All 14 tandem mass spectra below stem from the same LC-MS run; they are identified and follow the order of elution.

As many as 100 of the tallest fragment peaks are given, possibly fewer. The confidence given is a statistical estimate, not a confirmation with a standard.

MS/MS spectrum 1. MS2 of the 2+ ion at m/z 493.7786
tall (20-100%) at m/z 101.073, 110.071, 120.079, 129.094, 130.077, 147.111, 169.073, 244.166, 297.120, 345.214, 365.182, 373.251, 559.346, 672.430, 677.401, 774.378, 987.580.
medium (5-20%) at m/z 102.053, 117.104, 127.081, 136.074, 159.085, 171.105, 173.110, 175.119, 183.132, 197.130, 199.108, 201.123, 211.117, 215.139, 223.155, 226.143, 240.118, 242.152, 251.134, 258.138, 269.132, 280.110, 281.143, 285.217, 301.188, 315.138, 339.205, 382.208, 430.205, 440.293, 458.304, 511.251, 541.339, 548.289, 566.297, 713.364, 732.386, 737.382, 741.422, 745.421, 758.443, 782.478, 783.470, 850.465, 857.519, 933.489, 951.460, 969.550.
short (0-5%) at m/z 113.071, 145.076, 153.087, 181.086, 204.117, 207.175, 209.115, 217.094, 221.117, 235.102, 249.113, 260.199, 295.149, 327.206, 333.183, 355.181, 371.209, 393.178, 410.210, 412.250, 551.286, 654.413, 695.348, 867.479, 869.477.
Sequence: EGQITITPK (confidence 0.99)
Chemical formula: C43H75N11O15
Precursor error: -1.8 ppm
Share of listed intensity explained: 33%
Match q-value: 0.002
Marked peaks: 102.05: a1, 147.11: y1, 244.17: y2, 297.12: b3-H2O, 327.21: y3-H2O, 345.21: y3, 511.25: b5-H2O, 541.34: y5-H2O, 559.35: y5, 654.41: y6-H2O, 672.43: y6, 782.48: y7-H2O, 783.47: y7-NH3
Probably mixed in: HIDVTFQK/2 at m/z 494.27, with 566.30: b5, 713.36: b6, 737.38: y6, 850.47: y7

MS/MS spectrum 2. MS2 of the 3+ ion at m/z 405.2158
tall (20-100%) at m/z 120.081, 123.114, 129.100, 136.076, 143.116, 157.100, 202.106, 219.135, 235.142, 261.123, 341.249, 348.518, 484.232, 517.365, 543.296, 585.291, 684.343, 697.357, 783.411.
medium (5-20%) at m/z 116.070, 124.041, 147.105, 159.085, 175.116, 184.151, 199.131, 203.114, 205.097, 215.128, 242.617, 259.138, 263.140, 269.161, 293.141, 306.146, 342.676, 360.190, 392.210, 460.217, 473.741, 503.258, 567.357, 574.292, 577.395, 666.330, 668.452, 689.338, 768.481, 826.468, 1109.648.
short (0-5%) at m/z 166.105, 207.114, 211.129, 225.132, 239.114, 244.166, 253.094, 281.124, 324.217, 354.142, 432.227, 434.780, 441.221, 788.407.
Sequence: GIPYVVTHDGR (confidence 0.99)
Chemical formula: C54H84N16O16
Precursor error: +0.4 ppm
Share of listed intensity explained: 32%
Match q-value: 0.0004
Marked peaks: 136.08: Y immonium, 143.12: a2, 242.62: y4²⁺, 293.14: y5²⁺, 342.68: y6²⁺, 354.14: int. THD, 360.19: int. PYV, 392.21: y7²⁺, 473.74: y8²⁺, 484.23: y4, 666.33: y6-H2O, 684.34: y6, 783.41: y7

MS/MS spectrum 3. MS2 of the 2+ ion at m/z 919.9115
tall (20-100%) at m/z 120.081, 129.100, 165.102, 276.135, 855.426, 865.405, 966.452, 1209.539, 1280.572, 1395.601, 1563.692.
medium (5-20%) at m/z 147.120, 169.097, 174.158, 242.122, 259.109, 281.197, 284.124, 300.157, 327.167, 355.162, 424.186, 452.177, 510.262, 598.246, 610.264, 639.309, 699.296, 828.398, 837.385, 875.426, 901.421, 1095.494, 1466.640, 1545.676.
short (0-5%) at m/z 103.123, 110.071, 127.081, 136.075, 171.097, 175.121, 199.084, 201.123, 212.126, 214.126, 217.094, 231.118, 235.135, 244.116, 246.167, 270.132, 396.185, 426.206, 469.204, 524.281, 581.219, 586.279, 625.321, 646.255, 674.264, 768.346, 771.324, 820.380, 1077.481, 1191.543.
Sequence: FQPADANETPEETYAR (confidence 0.99)
Chemical formula: C79H115N21O30
Precursor error: -1.9 ppm
Share of listed intensity explained: 65%
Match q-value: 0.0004
Marked peaks: 120.08: F immonium, 136.08: Y immonium, 169.10: int. PA, 175.12: y1, 259.11: b2-NH3, 276.14: b2, 284.12: int. PAD, 355.16: int. PADA, 469.20: int. PADAN, 510.26: y4, 598.25: int. PADANE, 639.31: y5, 768.35: y6, 865.41: y7, 966.45: y8, 1077.48: y9-H2O, 1095.49: y9, 1209.54: y10, 1280.57: y11, 1395.60: y12, 1466.64: y13, 1545.68: y14-H2O, 1563.69: y14

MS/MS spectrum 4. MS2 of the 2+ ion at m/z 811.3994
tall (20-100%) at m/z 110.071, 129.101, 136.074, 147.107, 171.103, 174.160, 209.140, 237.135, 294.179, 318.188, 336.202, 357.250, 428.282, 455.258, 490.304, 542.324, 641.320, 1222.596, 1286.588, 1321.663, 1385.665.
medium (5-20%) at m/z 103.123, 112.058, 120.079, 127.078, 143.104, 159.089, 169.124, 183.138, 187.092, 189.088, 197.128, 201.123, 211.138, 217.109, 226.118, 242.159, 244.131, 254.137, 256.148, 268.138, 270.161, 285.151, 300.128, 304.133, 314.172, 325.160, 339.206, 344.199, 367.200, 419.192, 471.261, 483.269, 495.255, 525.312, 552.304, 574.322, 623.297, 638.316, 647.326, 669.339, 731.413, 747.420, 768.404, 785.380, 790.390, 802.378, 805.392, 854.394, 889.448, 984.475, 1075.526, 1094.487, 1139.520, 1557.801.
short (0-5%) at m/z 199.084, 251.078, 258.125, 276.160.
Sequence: HVVFGEVTDGM(+15.99)STVK (confidence 0.90)
Chemical formula: C70H112N18O24S
Precursor error: +1.5 ppm
Share of listed intensity explained: 41%
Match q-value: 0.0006
Marked peaks: 110.07: H immonium, 120.08: F immonium, 129.10: y1-H2O, 209.14: a2, 237.14: b2, 318.19: b3-H2O, 336.20: b3, 419.19: y8-NH3²⁺, 483.27: b4, 574.32: y6-CH4SO, 638.32: y6, 669.34: b6, 768.40: b7, 790.39: y8-CH4SO, 802.38: precursor-H2O²⁺, 854.39: y8, 984.48: b9, 1075.53: y11-CH4SO, 1139.52: y11, 1222.60: y12-CH4SO, 1286.59: y12, 1321.66: y13-CH4SO, 1385.67: y13

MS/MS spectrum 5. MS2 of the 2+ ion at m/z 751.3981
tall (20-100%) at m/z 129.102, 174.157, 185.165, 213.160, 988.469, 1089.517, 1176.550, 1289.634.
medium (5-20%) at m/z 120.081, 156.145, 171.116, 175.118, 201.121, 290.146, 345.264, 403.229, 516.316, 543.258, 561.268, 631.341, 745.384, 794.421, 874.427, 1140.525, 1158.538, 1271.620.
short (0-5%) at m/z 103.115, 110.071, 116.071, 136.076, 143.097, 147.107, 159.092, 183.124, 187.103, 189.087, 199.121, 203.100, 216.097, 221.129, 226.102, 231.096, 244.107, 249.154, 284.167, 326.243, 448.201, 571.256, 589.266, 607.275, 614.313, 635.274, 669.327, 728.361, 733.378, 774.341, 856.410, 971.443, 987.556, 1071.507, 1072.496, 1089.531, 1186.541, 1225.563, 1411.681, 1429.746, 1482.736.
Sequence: LVISTNENDILDR (confidence 0.99)
Chemical formula: C63H108N18O24
Precursor error: +2.2 ppm
Share of listed intensity explained: 68%
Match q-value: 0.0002
Marked peaks: 175.12: y1, 185.17: a2, 189.09: int. ST, 201.12: int. IS, 213.16: b2, 216.10: int. TN, 290.15: y2, 326.24: b3, 403.23: y3, 516.32: y4, 614.31: y5-NH3, 631.34: y5, 728.36: y6-NH3, 745.38: y6, 856.41: y7-H2O, 874.43: y7, 971.44: y8-NH3, 988.47: y8, 1071.51: y9-H2O, 1072.50: y9-NH3, 1089.52: y9, 1158.54: y10-H2O, 1176.55: y10, 1271.62: y11-H2O, 1289.63: y11

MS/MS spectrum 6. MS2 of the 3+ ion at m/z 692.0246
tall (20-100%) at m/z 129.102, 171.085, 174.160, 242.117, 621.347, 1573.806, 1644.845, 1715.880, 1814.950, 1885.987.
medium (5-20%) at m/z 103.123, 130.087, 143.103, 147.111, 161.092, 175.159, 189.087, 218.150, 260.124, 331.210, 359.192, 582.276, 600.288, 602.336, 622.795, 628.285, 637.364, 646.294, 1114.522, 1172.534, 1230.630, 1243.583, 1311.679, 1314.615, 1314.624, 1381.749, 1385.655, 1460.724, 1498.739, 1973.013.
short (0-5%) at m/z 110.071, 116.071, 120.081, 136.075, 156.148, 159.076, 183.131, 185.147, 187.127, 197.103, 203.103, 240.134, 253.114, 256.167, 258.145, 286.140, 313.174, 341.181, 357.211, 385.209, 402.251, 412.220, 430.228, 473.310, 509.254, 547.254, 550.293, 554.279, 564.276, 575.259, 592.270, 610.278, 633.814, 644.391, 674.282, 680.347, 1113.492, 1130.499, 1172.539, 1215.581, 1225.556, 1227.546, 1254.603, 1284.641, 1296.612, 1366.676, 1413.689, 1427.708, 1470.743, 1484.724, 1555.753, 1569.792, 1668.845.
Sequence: TSAVAALTEVREEDEAALAK (confidence 0.99)
Chemical formula: C87H148N24O34
Precursor error: -3.4 ppm
Share of listed intensity explained: 54%
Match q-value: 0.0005
Marked peaks: 129.10: y1-H2O, 130.09: y1-NH3, 147.11: y1, 159.08: int. SA, 161.09: a2, 189.09: b2, 218.15: y2, 240.13: int. SAV-H2O, 242.12: b3-H2O, 256.17: int. AAL, 258.15: int. SAV, 260.12: b3, 341.18: b4-H2O, 357.21: int. AALT, 359.19: b4, 385.21: int. EAAL, 412.22: b5-H2O, 430.23: b5, 473.31: y5, 680.35: y12²⁺, 1230.63: y11, 1460.72: y13, 1573.81: y14, 1644.85: y15, 1715.88: y16, 1814.95: y17, 1885.99: y18, 1973.01: y19

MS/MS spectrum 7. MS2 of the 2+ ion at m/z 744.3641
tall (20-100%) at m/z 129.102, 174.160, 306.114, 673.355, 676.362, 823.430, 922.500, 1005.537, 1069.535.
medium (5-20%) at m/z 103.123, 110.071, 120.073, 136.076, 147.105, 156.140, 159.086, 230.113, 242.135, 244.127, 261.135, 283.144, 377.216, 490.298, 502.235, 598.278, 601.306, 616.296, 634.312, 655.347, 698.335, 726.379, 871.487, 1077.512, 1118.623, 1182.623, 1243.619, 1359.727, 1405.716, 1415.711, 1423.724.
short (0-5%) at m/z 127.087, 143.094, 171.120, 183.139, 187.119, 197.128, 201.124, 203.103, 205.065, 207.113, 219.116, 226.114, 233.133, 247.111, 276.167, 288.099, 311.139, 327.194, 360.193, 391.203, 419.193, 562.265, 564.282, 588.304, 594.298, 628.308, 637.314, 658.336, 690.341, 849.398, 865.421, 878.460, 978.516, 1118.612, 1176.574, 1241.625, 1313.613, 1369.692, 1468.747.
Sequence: TGM(+15.99)IM(+15.99)VFGEITTR (confidence 0.99)
Chemical formula: C63H106N16O21S2
Precursor error: -1.6 ppm
Share of listed intensity explained: 36%
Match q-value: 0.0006
Marked peaks: 276.17: y2, 288.10: b3-H2O, 306.11: b3, 360.19: int. IM(+15.99)V, 377.22: y3, 391.20: a4, 419.19: b4, 490.30: y4, 502.24: b5-CH4SO, 601.31: b6-CH4SO, 676.36: y6, 823.43: y7, 922.50: y8, 1005.54: y9-CH4SO, 1069.54: y9, 1118.62: y10-CH4SO, 1182.62: y10, 1313.61: b12

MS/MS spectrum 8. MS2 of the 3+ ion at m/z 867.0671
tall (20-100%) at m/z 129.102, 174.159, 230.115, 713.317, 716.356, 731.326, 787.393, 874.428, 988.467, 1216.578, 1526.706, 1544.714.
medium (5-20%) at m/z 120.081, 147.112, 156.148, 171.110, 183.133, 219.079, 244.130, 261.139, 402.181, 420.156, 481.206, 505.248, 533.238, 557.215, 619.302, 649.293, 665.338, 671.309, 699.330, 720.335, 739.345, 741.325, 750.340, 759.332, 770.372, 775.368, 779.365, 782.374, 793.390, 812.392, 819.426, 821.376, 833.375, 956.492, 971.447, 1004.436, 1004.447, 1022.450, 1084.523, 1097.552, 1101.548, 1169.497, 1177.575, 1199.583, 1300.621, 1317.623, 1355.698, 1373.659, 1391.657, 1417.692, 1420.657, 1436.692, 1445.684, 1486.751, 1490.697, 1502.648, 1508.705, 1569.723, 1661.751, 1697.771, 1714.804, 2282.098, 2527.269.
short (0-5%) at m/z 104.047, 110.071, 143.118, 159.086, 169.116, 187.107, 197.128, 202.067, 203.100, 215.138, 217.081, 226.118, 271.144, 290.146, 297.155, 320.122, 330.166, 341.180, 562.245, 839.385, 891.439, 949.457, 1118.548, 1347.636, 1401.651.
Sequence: MSSNISETTAM(+15.99)ITDINSAPSEIDR (confidence 0.99)
Chemical formula: C104H175N29O44S2
Precursor error: +0.2 ppm
Share of listed intensity explained: 31%
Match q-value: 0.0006
Marked peaks: 219.08: b2, 290.15: y2, 330.17: int. ISE, 420.16: b4, 533.24: b5, 619.30: y5, 699.33: y6-NH3, 716.36: y6, 770.37: y7-NH3, 787.39: y7, 874.43: y8, 971.45: y9-NH3, 988.47: y9, 1004.44: b10-H2O, 1022.45: b10, 1084.52: y10-NH3, 1101.55: y10, 1216.58: y11, 1317.62: y12

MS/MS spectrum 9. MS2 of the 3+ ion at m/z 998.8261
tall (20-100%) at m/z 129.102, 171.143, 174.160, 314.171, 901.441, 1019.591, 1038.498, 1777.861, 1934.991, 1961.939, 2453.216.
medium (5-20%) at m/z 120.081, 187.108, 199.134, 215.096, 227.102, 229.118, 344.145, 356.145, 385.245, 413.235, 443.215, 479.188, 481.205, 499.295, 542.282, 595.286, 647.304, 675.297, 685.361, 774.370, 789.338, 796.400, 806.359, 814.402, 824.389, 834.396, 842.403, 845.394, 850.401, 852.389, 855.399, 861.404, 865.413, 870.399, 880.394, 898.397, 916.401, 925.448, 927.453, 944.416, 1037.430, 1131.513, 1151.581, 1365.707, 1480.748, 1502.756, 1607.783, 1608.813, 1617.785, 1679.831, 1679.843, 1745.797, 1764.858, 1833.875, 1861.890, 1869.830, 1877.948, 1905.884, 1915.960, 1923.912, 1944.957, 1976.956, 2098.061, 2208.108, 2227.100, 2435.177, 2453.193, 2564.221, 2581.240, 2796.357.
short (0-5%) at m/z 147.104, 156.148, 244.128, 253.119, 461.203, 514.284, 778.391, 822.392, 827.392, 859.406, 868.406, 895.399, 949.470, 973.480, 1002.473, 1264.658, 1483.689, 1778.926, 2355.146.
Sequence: VVDVEPEEYGVVAQDTIIHSEGEPINR (confidence 0.99)
Chemical formula: C130H204N34O47
Precursor error: -1.8 ppm
Share of listed intensity explained: 33%
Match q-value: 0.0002
Marked peaks: 314.17: b3, 344.15: int. DVE, 356.15: int. EPE, 385.25: a4, 413.24: b4, 443.22: int. VDVE, 499.30: y4, 514.28: a5, 542.28: b5, 675.30: int. PEEYGV, 685.36: y6, 796.40: y7-H2O, 814.40: y7, 901.44: y8, 1038.50: y9, 1151.58: y10, 1264.66: y11, 1365.71: y12, 1480.75: y13, 1608.81: y14, 1679.83: y15, 1778.93: y16, 1877.95: y17, 1934.99: y18, 2098.06: y19, 2227.10: y20, 2435.18: y22-H2O, 2453.19: y22, 2564.22: y23-H2O, 2796.36: y25

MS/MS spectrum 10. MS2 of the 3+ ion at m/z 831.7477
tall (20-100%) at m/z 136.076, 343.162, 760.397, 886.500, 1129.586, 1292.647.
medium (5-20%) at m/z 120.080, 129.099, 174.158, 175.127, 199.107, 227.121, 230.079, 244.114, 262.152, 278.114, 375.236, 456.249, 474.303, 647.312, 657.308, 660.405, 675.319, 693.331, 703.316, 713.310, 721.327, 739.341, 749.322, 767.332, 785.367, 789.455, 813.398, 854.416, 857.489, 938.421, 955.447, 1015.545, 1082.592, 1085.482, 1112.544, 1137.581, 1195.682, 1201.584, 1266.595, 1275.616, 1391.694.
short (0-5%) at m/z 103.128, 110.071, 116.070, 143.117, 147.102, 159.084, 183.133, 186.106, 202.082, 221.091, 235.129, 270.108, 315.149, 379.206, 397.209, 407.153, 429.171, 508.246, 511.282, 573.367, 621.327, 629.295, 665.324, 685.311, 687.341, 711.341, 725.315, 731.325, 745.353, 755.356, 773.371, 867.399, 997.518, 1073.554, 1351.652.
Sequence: NDLIANNEAFVYNEPESVVISR (confidence 0.99)
Chemical formula: C109H169N29O38
Precursor error: +1.2 ppm
Share of listed intensity explained: 49%
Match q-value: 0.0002
Marked peaks: 120.08: F immonium, 136.08: Y immonium, 202.08: a2, 230.08: b2, 262.15: y2, 278.11: int. YN, 343.16: b3, 375.24: y3, 407.15: int. YNE, 429.17: int. ANNE, 456.25: b4, 474.30: y4, 573.37: y5, 660.41: y6, 789.46: y7, 886.50: y8, 938.42: b9-NH3, 955.45: b9, 1015.55: y9, 1085.48: b10-NH3, 1129.59: y10, 1201.58: b11, 1275.62: y11-NH3, 1292.65: y11

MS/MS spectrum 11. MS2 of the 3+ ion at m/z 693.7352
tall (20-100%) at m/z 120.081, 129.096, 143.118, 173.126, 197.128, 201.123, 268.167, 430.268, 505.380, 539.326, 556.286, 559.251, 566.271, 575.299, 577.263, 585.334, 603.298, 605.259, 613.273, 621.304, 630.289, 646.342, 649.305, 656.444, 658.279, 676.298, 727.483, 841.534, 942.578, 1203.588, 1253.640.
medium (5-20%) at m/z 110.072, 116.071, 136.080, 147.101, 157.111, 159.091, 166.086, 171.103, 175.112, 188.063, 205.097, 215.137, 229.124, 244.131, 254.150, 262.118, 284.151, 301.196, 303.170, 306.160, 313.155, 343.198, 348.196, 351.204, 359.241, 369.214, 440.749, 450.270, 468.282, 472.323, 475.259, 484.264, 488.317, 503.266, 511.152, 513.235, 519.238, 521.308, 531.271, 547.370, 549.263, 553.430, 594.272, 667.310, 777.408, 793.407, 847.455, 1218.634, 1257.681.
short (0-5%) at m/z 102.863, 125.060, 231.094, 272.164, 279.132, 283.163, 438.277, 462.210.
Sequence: GIPVATVAINNSTNAALLAIR (confidence 0.99)
Chemical formula: C91H159N27O28
Precursor error: -0.5 ppm
Share of listed intensity explained: 17%
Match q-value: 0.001
Marked peaks: 143.12: a2, 268.17: b3, 359.24: y3, 438.28: b5, 472.32: y4, 521.31: b6-H2O, 539.33: b6, 656.44: y6, 727.48: y7, 841.53: y8, 942.58: y9, 1257.68: y12

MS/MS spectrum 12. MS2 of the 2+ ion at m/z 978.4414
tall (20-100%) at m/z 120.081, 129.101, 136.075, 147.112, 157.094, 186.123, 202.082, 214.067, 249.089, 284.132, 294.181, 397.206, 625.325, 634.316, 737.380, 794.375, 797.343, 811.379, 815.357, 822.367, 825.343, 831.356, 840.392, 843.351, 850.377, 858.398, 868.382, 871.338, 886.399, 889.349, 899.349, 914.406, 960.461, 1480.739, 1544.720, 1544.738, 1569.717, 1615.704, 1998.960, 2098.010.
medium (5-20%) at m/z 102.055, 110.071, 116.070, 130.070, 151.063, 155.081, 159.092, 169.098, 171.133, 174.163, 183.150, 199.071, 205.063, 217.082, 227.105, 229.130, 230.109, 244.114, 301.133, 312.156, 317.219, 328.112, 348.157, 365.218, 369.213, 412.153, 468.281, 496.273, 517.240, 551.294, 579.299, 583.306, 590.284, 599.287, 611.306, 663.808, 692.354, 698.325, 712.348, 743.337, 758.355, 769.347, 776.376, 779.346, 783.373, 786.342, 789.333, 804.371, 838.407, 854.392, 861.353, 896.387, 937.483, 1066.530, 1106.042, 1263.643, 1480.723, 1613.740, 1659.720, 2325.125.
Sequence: TM(+15.99)YPSFM(+15.99)ESIWWAFK (confidence 0.99)
Chemical formula: C94H126N18O24S2
Precursor error: +2.5 ppm
Share of listed intensity explained: 24%
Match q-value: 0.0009
Marked peaks: 102.06: E immonium, 120.08: F immonium, 129.10: y1-H2O, 136.08: Y immonium, 147.11: y1, 159.09: W immonium, 249.09: b2, 294.18: y2, 348.16: b3-CH4SO, 365.22: y3, 412.15: b3, 551.29: y4, 737.38: y5, 854.39: y13²⁺, 937.48: y7, 1066.53: y8, 1480.72: y12-CH4SO, 1544.72: y12

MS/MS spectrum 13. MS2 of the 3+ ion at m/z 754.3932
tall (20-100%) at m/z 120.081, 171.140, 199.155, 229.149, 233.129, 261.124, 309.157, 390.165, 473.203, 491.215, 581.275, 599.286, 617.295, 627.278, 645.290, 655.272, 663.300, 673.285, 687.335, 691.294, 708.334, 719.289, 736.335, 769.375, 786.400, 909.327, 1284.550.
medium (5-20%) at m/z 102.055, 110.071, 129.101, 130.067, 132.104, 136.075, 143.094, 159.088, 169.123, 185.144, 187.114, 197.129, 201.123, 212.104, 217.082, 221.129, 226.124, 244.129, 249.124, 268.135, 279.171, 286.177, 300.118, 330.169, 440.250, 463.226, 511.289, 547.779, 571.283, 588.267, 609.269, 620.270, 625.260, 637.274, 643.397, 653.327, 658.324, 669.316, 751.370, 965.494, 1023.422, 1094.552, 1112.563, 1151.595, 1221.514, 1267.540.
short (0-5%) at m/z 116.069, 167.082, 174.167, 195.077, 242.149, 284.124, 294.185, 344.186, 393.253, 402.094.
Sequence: VVSTEGNVPQTLAPVPYETFI (confidence 0.90)
Chemical formula: C104H161N23O33
Precursor error: -2.2 ppm
Share of listed intensity explained: 19%
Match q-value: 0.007
Marked peaks: 102.06: E immonium, 120.08: F immonium, 132.10: y1, 136.08: Y immonium, 279.17: y2, 286.18: b3, 669.32: b7-H2O, 687.34: b7, 751.37: y6-H2O, 769.38: y6, 786.40: b8, 965.49: y8, 1094.55: b11-H2O, 1112.56: b11

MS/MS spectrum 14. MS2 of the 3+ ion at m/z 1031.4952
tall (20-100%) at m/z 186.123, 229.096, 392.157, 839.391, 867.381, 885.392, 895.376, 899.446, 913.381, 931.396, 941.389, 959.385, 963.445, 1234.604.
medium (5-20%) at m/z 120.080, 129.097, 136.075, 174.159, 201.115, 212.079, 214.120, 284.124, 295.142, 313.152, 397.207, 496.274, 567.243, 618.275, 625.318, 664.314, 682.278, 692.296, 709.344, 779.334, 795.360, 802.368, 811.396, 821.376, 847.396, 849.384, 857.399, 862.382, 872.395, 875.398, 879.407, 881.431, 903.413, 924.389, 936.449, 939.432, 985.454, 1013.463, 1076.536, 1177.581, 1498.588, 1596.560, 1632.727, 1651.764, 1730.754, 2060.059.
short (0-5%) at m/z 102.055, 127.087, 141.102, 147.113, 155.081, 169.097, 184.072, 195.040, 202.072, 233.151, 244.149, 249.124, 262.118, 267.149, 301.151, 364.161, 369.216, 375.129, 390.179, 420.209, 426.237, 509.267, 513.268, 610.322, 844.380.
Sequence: NNYFGLSPSQITFFNQGTLPALDM(+15.99)SGEK (confidence 0.90)
Chemical formula: C138H206N34O45S
Precursor error: +1.3 ppm
Share of listed intensity explained: 39%
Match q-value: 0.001
Marked peaks: 102.06: E immonium, 120.08: F immonium, 136.08: Y immonium, 147.11: y1, 229.10: b2, 284.12: y5²⁺, 295.14: int. PSQ-H2O, 313.15: int. PSQ, 364.16: a3, 369.22: int. GTLP, 375.13: b3-NH3, 390.18: int. FNQ, 392.16: b3, 397.21: int. PALD, 420.21: y4, 426.24: int. PSQI, 567.24: y5, 618.28: y6-CH4SO, 682.28: y6, 692.30: b6-NH3, 709.34: b6, 779.33: b7-NH3, 795.36: y7, 875.40: b8-H2O, 899.45: y9-CH4SO, 936.45: y17²⁺, 963.45: y9, 1076.54: y10, 1177.58: y11, 1234.60: y12

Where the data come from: Proteins were subjected to digestion with trypsin.